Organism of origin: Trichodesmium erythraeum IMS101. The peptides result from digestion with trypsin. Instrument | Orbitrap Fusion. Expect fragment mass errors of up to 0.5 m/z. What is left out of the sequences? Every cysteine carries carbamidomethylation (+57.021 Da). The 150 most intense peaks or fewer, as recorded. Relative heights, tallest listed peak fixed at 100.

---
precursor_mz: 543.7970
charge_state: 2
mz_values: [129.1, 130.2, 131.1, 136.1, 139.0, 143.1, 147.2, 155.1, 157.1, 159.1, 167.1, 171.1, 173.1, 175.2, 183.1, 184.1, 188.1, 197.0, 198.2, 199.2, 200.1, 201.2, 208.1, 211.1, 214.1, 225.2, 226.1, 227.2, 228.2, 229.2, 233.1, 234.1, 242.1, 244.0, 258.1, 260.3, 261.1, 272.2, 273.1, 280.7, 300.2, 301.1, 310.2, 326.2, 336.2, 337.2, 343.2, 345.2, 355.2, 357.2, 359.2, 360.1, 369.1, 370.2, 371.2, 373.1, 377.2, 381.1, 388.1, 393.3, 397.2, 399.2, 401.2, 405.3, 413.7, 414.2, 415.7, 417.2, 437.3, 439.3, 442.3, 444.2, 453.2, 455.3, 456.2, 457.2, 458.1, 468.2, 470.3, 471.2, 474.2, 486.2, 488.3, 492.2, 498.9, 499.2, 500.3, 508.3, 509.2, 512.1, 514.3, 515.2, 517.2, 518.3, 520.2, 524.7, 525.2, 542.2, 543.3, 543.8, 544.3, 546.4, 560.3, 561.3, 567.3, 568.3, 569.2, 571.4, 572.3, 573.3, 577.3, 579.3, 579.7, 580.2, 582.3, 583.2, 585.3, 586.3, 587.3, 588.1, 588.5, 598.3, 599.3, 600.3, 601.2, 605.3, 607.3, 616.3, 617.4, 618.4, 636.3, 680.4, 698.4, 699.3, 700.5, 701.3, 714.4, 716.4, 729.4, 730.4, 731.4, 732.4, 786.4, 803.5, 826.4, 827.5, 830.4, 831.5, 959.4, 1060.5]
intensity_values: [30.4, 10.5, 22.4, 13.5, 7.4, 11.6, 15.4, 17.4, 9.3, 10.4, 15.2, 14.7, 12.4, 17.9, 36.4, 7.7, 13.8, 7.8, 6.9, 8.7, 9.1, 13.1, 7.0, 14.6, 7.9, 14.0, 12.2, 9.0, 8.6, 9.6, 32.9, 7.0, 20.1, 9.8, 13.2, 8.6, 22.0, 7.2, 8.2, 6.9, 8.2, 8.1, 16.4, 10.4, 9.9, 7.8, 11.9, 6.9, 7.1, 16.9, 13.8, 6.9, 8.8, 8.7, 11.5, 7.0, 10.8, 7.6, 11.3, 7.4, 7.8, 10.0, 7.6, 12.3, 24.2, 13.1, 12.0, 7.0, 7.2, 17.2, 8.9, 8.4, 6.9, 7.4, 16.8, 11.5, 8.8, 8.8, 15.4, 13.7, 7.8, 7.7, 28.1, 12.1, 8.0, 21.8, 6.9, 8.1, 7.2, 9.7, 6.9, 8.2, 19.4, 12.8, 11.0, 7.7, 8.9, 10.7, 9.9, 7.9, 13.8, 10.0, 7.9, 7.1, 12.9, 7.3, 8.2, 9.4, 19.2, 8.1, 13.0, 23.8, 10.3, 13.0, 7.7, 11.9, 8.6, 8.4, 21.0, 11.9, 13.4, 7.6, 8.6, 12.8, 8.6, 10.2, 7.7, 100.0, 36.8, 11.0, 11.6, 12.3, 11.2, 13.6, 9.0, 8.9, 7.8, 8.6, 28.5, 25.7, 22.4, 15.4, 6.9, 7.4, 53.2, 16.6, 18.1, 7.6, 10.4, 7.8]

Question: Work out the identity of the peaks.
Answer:
y1-H2O	129.1
y1	147.2
a2	233.1
y2-H2O	242.1
y2	260.3
b2	261.1
y3-NH3	371.2
b4-H2O	453.2
y4	517.2
y5-H2O	598.3
y5-NH3	599.3
y5	616.3
y5 13C	617.4
b6	699.3
y6	729.4
y7	826.4
y7 13C	827.5

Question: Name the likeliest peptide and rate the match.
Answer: MEPIVEQLK (prob. 0.99)

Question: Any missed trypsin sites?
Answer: No, none.

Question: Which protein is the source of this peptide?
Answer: Arginine--tRNA ligase (argS, Q10XL4), residues 1 to 9.